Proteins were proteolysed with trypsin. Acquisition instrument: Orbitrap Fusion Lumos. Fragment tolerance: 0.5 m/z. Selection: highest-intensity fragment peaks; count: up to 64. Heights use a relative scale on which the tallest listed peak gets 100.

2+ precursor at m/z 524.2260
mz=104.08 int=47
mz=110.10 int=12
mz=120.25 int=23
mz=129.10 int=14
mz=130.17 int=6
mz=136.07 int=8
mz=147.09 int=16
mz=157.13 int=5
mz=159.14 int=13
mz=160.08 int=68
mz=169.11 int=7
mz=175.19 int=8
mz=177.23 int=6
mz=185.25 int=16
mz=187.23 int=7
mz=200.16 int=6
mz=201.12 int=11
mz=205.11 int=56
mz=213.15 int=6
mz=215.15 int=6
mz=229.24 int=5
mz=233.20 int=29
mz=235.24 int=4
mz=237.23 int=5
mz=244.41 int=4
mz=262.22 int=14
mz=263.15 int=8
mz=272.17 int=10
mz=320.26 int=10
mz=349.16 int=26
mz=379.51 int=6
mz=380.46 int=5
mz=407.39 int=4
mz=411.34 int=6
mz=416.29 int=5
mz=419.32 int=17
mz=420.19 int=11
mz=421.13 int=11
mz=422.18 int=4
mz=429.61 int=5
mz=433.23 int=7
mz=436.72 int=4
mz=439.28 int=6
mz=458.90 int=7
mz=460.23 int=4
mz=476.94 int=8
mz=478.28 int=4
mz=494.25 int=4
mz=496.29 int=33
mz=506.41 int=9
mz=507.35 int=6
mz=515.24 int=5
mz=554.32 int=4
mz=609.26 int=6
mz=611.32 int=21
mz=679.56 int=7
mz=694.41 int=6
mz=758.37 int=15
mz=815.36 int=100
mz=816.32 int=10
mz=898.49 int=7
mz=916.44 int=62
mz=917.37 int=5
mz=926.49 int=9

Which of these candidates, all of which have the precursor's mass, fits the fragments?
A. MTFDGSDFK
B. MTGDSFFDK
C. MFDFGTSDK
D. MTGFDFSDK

Candidate D, MTGFDFSDK. Matched b and y ions stand at 7 for A, 8 for B, 6 for C and 12 for D.

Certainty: very strong, 99%
Interpreted peaks:
120.25	Imm-F
129.10	y1-H2O
147.09	y1
205.11	a2
215.15	b2-H2O
233.20	b2
262.22	y2
272.17	b3-H2O
349.16	y3
458.90	y8++
478.28	y4-H2O
496.29	y4
515.24	precursor-H2O++
611.32	y5
758.37	y6
815.36	y7
816.32	y7 isotope
898.49	y8-H2O
916.44	y8
917.37	y8 isotope